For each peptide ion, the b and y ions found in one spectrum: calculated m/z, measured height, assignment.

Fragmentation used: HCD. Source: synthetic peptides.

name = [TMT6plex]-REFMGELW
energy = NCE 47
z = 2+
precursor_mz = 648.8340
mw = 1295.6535
m/z;интенсивность;отнесение
205.097;1.00;y1+
318.181;0.09;y2+
386.271;0.45;b1+
397.215;0.18;b4++
425.726;0.49;b5++
490.247;0.57;b6++
515.314;0.33;b2+
662.382;0.22;b3+
793.423;0.25;b4+
850.444;0.59;b5+
979.487;0.70;b6+

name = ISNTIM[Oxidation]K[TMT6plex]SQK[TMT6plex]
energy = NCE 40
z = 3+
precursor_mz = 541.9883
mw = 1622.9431
m/z;интенсивность;отнесение
201.123;0.28;b2+
315.166;0.07;b3+
376.276;1.00;y1+
416.214;0.10;b4+
474.816;0.80;y4++
504.334;0.25;y2+
548.333;0.61;y5++
591.366;0.61;y3+
604.875;0.17;y6++
655.399;0.10;y7++
755.937;0.09;y9++

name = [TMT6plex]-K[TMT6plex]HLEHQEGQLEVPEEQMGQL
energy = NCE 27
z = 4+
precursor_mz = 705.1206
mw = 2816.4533
m/z;интенсивность;отнесение
132.102;0.03;y1+
260.160;0.07;y2+
317.182;0.05;y3+
448.222;0.05;y4+
454.263;0.02;b7+++
515.956;0.25;b9+++
552.340;0.03;b5++
553.651;0.18;b10+++
576.281;0.02;y5+
587.428;0.01;b1+
596.665;1.00;b11+++
616.369;0.04;b6++
629.688;0.58;b12+++
662.039;0.04;b13+++
680.891;0.05;b7++
709.401;0.04;b8++
748.067;0.07;b15+++
773.431;0.13;b9++
790.753;0.11;b16+++
829.973;0.08;b10++
834.433;0.02;b17+++
853.441;0.01;b18+++
894.494;0.37;b11++
931.419;0.07;y8+
944.028;0.67;b12++
1057.076;0.02;b14++
1121.597;0.03;b15++
1185.626;0.02;b16++

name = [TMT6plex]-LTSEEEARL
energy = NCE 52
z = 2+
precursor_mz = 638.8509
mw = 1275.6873
m/z;интенсивность;отнесение
132.102;0.10;y1+
288.203;0.18;y2+
343.254;1.00;b1+
359.240;0.67;y3+
444.302;0.53;b2+
488.283;0.14;y4+
531.334;0.49;b3+
617.325;0.08;y5+
660.377;0.63;b4+
746.368;0.04;y6+
789.419;0.33;b5+
833.400;0.04;y7+
918.462;0.08;b6+
934.448;0.06;y8+

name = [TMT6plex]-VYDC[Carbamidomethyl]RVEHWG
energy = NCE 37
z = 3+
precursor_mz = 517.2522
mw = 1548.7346
m/z;интенсивность;отнесение
262.119;0.16;y2+
329.239;0.16;b1+
399.178;0.04;y3+
462.234;0.23;b5++
472.214;0.08;y7++
492.302;0.09;b2+
511.768;0.07;b6++
576.289;0.94;b7++
607.329;1.00;b3+
644.819;0.62;b8++
767.360;0.04;b4+
1151.572;0.13;b7+

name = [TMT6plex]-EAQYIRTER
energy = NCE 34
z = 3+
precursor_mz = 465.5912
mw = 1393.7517
m/z;интенсивность;отнесение
175.119;1.00;y1+
304.162;0.06;y2+
337.701;0.06;y5++
359.213;0.19;b1+
405.209;0.38;y3+
419.233;0.06;y6++
430.250;0.38;b2+
495.782;0.12;b6++
518.780;0.38;y8++
558.308;0.56;b3+
610.827;0.50;b8++
721.372;0.25;b4+

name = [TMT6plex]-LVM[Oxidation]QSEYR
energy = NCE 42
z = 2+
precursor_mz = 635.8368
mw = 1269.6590
m/z;интенсивность;отнесение
175.119;0.58;y1+
338.182;1.00;y2+
343.254;0.69;b1+
442.323;0.48;b2+
467.225;0.06;y3+
554.257;0.07;y4+
589.358;0.08;b3+
682.315;0.10;y5+
717.417;0.03;b4+
804.449;0.02;b5+
829.351;0.01;y6+
933.491;0.02;b6+

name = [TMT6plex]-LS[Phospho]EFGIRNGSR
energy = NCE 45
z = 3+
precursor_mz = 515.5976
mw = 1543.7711
m/z;интенсивность;отнесение
175.119;1.00;y1+
262.151;0.10;y2+
295.162;0.05;y5++
319.172;0.33;y3+
343.254;0.73;b1+
351.704;0.05;y6++
380.215;0.12;y7++
433.215;0.69;y4+
453.749;0.83;y8++
510.253;0.06;b2+
518.270;0.10;y9++

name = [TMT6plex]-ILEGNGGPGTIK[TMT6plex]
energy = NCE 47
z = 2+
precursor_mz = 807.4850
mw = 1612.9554
m/z;интенсивность;отнесение
343.254;1.00;b1+
376.276;0.57;y1+
456.338;0.33;b2+
489.360;0.14;y2+
585.381;0.17;b3+
590.407;0.05;y3+
642.402;0.08;b4+
647.429;0.03;y4+
744.482;0.07;y5+
756.445;0.08;b5+
801.503;0.03;y6+
813.467;0.05;b6+
858.525;0.02;y7+
870.488;0.05;b7+
1024.562;0.01;b9+

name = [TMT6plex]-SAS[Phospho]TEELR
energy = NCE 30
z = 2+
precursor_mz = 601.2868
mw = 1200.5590
m/z;интенсивность;отнесение
175.119;0.41;y1+
288.203;1.00;y2+
317.202;0.07;b1+
388.239;0.08;b2+
417.246;0.21;y3+
647.336;0.27;y5+
785.328;0.07;b5+
914.371;0.21;b6+
1027.455;0.07;b7+